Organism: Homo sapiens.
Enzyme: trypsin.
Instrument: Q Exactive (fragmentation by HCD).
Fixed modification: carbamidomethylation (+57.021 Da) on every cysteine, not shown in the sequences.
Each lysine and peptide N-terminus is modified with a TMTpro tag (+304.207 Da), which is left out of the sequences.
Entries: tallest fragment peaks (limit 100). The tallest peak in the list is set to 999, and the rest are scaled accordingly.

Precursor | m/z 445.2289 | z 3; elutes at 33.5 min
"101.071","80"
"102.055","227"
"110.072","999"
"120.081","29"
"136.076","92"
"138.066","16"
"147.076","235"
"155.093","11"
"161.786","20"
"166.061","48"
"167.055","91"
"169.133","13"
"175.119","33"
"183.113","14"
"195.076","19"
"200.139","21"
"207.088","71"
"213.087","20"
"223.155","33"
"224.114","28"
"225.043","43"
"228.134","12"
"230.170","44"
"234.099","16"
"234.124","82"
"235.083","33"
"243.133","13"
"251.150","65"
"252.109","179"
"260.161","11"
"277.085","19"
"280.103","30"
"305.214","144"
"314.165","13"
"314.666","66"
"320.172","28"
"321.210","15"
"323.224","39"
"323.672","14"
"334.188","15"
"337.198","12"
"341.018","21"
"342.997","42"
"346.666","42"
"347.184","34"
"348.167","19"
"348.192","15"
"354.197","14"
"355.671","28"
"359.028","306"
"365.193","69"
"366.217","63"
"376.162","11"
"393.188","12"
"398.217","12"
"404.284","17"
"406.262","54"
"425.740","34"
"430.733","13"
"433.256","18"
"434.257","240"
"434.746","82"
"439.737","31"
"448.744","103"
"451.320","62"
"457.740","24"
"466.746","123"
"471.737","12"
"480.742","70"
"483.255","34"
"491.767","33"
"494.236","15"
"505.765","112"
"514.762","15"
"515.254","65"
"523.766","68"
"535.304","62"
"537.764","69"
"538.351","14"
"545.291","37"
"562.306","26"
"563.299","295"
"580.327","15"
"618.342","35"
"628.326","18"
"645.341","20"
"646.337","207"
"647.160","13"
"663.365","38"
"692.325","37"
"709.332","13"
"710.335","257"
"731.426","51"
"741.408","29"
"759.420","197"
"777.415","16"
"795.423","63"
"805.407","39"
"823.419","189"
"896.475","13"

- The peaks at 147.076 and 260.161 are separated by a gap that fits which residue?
  Taking the difference yields 113.085, in agreement with leucine or isoleucine (L/I), residue mass 113.084.

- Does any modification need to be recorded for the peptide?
  Yes: oxidation on M3.

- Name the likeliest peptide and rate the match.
  EEM[Oxidation]IHNLQ
ID confidence: confident

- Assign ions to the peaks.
  Q immonium 101.071, E immonium 102.055, H immonium 110.072, y1 147.076, y2-NH3 243.133, y2 260.161, whole tag 305.214, internal IHN 365.193, a1 406.262, b1 434.257, b5-H2O++ 471.737, b5++ 480.742, y4-NH3 494.236, a2 535.304, b6++ 537.764, b2-H2O 545.291, b2 563.299, b3-CH4SO 646.337, b3-H2O 692.325, b3 710.335, b4-CH4SO 759.420, a4 795.423, b4-H2O 805.407, b4 823.419, b5-CH4SO 896.475